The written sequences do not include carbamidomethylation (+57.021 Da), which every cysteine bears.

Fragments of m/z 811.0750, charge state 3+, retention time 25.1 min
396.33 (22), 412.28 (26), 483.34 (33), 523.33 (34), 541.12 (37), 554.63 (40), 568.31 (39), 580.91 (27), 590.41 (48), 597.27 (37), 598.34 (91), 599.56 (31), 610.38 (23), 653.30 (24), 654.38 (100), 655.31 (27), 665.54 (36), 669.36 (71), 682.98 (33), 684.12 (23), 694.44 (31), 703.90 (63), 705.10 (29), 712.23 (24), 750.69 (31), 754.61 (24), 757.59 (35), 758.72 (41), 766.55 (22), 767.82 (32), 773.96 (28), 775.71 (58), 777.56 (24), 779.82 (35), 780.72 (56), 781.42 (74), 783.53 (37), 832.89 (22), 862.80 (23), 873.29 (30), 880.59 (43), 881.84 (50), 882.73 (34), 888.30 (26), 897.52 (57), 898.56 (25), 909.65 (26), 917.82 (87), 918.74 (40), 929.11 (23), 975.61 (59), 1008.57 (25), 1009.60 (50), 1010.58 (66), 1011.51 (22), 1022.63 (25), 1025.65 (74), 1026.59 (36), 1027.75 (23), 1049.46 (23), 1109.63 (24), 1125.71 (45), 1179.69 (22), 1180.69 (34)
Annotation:
| m/z | ion |
|---|---|
| 396.33 | a3 |
| 412.28 | y3 |
| 483.34 | y4 |
| 523.33 | b4 |
| 590.41 | b10^2 |
| 598.34 | y5 |
| 654.38 | b11^2 |
| 669.36 | y6 |
| 703.90 | b12^2 |
| 712.23 | y13^2 |
| 781.42 | b6 |
| 880.59 | b7 |
| 897.52 | y8 |
| 898.56 | y8 M+1 |
| 917.82 | b16^2 |
| 1008.57 | y9-NH3 |
| 1009.60 | b8 |
| 1010.58 | b18^2 |
| 1025.65 | y9 |
| 1026.59 | y9 M+1 |
| 1179.69 | b10 |
Ranked matches: {"R(+10)QEVEEVEVAQVQVEADAQEK(+8)": "99%"}
PTMs: a heavy SILAC label on R1 and a heavy SILAC label on K21; Matched intensity: 44%; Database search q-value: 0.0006; Measured neutral mass: 2430.203 Da; Residues whose order the peaks leave open: R1-V4, V9-A10, V14-E15, Q19-K21

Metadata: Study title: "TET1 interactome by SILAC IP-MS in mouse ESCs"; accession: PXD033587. Taxonomy: Mus musculus. Experimental condition: material: embryonic stem cells; silac mix: empty vector IP (light) vs Tet1 FLAG IP (heavy). The digesting enzyme was trypsin. The spectra come from LTQ Orbitrap Velos, and fragmentation was by CID. Low-resolution MS/MS; allow 0.5 m/z on fragment masses.